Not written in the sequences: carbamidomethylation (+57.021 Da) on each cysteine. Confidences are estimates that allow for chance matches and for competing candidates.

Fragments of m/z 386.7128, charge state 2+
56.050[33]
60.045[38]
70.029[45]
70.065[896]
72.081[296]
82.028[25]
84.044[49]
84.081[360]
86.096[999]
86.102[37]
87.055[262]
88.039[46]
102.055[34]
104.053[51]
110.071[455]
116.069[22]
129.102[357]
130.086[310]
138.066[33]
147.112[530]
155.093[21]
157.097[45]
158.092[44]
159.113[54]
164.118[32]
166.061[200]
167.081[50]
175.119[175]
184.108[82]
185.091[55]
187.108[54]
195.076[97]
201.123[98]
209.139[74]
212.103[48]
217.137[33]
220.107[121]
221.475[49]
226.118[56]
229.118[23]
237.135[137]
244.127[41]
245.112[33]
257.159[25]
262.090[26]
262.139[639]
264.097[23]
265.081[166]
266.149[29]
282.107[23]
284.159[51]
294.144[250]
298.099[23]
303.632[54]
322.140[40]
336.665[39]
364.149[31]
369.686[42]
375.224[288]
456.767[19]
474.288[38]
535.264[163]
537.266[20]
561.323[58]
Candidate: NPSVIDK - 95%
Modified residues: none
Calculated mass: 771.4127 Da
Error: -2.1 ppm
Explained intensity: 69%
Bond coverage: 5 of 6
Protein: Complex I assembly factor TIMMDC1, mitochondrial (TIMMDC1, Q9NPL8)
Residues: 275-281
Organism: Homo sapiens
Measured neutral mass: 771.411 Da
Ions assigned: 60.045 is immonium S, 70.065 is immonium P, 72.081 is immonium V, 84.081 is immonium K-NH3, 86.096 is immonium L/I, 87.055 is a_1, 88.039 is immonium D, 129.102 is y_1-H2O, 130.086 is y_1-NH3, 147.112 is y_1, 157.097 is int(PS-CO), 159.113 is int(SV-CO), 167.081 is int(PS-H2O), 184.108 is a_2, 185.091 is int(PS), 187.108 is int(SV), 195.076 is b_2-NH3, 201.123 is int(ID-CO), 212.103 is b_2, 229.118 is int(ID), 244.127 is y_2-H2O, 245.112 is y_2-NH3, 262.139 is y_2, 266.149 is int(PSV-H2O), 282.107 is b_3-NH3, 284.159 is int(PSV), 375.224 is y_3, 474.288 is y_4, 561.323 is y_5

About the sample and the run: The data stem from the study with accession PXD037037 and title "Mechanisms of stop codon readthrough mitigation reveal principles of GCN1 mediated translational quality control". Species in the dataset: Caenorhabditis elegans and Homo sapiens. The protease used was trypsin. The mass spectrometer used was Q Exactive HF, with HCD as the fragmentation method.